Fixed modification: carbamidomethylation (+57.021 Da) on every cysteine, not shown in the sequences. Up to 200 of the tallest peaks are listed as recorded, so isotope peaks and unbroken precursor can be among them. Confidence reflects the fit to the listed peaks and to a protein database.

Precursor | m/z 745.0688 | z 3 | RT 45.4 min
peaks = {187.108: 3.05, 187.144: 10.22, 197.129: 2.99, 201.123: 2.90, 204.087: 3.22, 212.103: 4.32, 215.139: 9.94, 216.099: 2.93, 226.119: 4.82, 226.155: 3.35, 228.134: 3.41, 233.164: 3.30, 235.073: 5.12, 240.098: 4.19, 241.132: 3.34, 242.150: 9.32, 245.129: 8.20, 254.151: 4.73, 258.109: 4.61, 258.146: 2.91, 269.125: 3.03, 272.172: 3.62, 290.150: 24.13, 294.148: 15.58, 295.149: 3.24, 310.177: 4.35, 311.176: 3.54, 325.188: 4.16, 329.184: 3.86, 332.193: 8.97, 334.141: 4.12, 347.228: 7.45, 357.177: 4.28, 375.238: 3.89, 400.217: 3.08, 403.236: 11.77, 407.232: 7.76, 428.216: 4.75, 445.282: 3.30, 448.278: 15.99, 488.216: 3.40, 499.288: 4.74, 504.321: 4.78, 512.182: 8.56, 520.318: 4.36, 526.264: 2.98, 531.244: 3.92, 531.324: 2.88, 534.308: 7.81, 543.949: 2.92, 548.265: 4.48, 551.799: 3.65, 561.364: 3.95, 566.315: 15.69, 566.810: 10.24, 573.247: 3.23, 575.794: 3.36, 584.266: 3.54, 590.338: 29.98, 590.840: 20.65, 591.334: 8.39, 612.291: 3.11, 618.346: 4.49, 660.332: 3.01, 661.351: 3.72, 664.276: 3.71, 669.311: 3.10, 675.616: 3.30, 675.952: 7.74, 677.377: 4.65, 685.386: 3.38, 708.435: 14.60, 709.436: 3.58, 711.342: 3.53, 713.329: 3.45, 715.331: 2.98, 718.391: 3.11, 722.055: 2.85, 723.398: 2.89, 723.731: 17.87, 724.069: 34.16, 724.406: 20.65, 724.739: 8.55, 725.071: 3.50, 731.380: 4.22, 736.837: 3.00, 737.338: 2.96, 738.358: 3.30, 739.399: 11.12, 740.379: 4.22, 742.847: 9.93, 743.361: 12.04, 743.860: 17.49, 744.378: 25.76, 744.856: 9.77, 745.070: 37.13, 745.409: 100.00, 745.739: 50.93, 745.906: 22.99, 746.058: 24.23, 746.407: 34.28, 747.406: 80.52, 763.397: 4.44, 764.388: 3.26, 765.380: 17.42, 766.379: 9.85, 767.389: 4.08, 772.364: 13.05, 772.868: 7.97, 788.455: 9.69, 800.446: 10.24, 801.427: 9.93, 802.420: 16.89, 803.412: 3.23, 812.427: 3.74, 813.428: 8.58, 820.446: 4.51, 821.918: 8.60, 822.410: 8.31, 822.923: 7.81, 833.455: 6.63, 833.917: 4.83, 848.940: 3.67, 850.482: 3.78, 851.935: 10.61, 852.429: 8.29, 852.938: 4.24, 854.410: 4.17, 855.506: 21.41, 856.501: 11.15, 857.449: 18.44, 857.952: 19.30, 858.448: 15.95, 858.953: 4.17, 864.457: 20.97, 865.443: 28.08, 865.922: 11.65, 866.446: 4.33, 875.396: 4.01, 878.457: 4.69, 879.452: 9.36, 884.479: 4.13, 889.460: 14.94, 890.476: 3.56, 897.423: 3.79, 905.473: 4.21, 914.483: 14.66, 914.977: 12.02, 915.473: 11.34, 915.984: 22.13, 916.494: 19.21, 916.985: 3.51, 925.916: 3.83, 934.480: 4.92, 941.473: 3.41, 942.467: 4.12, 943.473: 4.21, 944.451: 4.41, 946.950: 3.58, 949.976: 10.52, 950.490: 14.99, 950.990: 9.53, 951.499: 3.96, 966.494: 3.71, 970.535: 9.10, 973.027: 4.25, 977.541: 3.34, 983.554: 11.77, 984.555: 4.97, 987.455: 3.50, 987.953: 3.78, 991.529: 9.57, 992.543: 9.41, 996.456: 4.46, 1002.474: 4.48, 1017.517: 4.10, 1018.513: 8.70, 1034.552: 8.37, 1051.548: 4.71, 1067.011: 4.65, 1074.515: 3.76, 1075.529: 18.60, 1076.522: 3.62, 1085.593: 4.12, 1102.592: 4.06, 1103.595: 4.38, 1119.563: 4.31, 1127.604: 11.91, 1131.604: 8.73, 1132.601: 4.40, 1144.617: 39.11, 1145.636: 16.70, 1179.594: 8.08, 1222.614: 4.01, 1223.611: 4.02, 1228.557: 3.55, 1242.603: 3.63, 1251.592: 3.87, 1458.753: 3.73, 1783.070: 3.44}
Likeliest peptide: AAFIKAEKENPGLTQDIIM[+15.9949]K [almost certain, 99%]
Theoretical neutral mass: 2232.1824 Da | Error: +1.0 ppm | Share of listed intensity explained: 24% | Backbone bonds with an ion: 11 of 19 | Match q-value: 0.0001
Fragment ions: prec+++ 745.070, prec-CH4SO+++ 13C 724.069, b3 290.150, y16++ 915.984, y7 864.457, prec-CH4SO+++ 13C2 724.406, b16++ 13C 857.952, b16++ 857.449, prec-CH4SO+++ 723.731, b16++ 13C2 858.448, y10++ 566.315, y2 294.148, b4 403.236, prec-NH3+++ 739.399, y15++ 851.935, y7-CH4SO 800.446, b18++ 970.535, y10 1131.604, prec-CH4SO+++ 13C3 724.739, y9 1034.552, y10-CH4SO++ 534.308, y3 407.232, y6 763.397, y10 13C 1132.601, b10 13C 1103.595, y4 520.318, int QDI 357.177, b17-NH3++ 905.473, b16++ 13C3 858.953, y9-NH3 1017.517, b10 1102.592, a4 375.238, int KAE 329.184, b16-NH3++ 848.940, b10++ 551.799, b13++ 685.386, y8 977.541, y2 13C 295.149, int GLTQ 400.217, int NPG 269.125, b5 531.324

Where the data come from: The sample was prepared from Homo sapiens. Conditioned medium collected after 18 h ± LPS, concentrated, ultracentrifuged into EV pellet and soluble fraction; SDS-PAGE, lanes cut in 3 slices, in-gel trypsin digestion; nanoLC C18 60 min gradient, Q Exactive top-10 HCD DDA. Conditions of this sample: health: colorectal cancer. Protease used: trypsin. Fragmentation was carried out by HCD, with Q Exactive as the instrument.